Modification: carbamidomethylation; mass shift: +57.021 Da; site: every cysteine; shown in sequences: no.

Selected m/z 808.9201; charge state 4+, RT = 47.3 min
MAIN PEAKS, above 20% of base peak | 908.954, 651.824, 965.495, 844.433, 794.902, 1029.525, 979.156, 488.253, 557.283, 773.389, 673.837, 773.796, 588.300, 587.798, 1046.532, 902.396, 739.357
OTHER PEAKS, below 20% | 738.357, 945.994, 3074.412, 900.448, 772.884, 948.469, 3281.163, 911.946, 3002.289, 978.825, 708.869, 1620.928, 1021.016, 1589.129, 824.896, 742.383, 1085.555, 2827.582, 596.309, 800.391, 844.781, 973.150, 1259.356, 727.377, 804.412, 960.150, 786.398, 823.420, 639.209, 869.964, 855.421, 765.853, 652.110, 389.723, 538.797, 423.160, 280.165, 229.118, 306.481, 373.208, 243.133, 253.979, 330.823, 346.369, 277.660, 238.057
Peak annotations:
673.837 y12++
738.357 y13++
794.902 y14++
844.433 y15++
908.954 y16++
965.495 y17++
1029.525 y18++
978.825 y26+++
373.208 b7++
488.253 b9++
1046.532 b10
587.798 b11++
651.824 b12++
772.884 b14++
900.448 y16-NH3++
1021.016 y18-NH3++
280.165 b3-H2O
869.964 b16-H2O++
804.412 precursor-NH3++++
229.118 internal EV
243.133 internal LE
588.300 b11++ isotope
773.389 b14++ isotope
979.156 y26+++ isotope
Putative IDs:
  SPLGPRHETAQQLEVLEQQSTSLGQDARR selected as M+1, 0.90
PTMs: none
Monoisotopic mass: 3230.6392 Da
Intensity explained: 57%
Bond coverage: 11 of 28
Taxon: Homo sapiens
Neutral mass: 3231.651 Da (M+1 peak)
Order taken from the database: S1-L3, G4-H7, E8-T9, Q18-R29

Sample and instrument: Taxonomy: Homo sapiens. Sample details: strain: MDA-MB-231; material: conditioned medium (secretome); method: SILAC, Q Exactive. Digested with trypsin. MS2 fragmentation method: HCD.